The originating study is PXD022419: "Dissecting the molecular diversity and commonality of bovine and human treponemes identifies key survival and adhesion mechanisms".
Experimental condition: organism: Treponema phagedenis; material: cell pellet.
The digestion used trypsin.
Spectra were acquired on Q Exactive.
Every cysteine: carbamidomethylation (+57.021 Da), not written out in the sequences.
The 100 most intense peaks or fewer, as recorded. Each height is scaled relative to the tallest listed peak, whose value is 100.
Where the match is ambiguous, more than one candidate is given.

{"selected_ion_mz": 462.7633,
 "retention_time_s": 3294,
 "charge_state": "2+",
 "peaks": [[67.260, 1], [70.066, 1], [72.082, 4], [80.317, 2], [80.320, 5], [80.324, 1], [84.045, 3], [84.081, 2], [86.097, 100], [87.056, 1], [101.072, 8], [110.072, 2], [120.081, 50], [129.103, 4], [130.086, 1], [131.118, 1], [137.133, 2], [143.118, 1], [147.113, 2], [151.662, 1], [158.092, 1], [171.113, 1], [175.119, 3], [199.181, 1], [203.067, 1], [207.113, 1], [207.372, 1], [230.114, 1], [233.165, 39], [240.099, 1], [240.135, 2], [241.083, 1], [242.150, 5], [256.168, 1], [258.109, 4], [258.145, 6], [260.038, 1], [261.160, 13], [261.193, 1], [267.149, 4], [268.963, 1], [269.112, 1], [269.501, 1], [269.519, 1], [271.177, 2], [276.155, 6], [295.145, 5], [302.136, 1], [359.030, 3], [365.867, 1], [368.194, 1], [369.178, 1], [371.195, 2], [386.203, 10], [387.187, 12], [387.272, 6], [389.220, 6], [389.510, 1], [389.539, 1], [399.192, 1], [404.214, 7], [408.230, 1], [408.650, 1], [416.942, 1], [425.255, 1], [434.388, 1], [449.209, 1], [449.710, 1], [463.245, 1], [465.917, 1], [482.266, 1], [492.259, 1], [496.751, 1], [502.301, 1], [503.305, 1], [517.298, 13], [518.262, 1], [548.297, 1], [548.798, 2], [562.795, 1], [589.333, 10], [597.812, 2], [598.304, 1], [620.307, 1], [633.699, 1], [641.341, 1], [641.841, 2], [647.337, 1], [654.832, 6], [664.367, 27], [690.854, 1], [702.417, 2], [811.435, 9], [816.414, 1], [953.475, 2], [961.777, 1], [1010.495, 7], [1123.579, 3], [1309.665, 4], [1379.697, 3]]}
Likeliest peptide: LFFLQEK
Estimated confidence: very high
PTMs: none | Chemical formula: C46H69N9O11 | Calculated mass: 923.5117 Da | Precursor error: +0.4 ppm | Neutral mass: 923.512 Da | Order not shown by the fragments: none
Marked peaks: 147.113: y1, 276.155: y2, 404.214: y3, 517.298: y4, 664.367: y5, 811.435: y6, 261.160: b2, 408.230: b3, 129.103: y1-H2O, 130.086: y1-NH3, 258.145: y2-H2O, 386.203: y3-H2O, 387.187: y3-NH3, 647.337: y5-NH3, 233.165: a2, 230.114: int. QE-CO, 240.099: int. QE-H2O, 258.109: int. QE, 267.149: int. FF-CO, 295.145: int. FF, 371.195: int. LQE, 389.220: int. FLQ, 518.262: int. FLQE, 84.045: immonium E-H2O, 84.081: immonium K-NH3, 86.097: immonium L/I, 101.072: immonium Q, 120.081: immonium F
Looks chimeric with: IGAQHHTAHGLANALLISDVIR, 5+, precursor 462.26. Ions: 171.113: b2, 175.119: y1, 242.150: b3, 387.272: y3, 502.301: y4, 589.333: y5, 702.417: y6, 816.414: b8, 953.475: b9, 1010.495: b10, 1123.579: b11, 1379.697: b14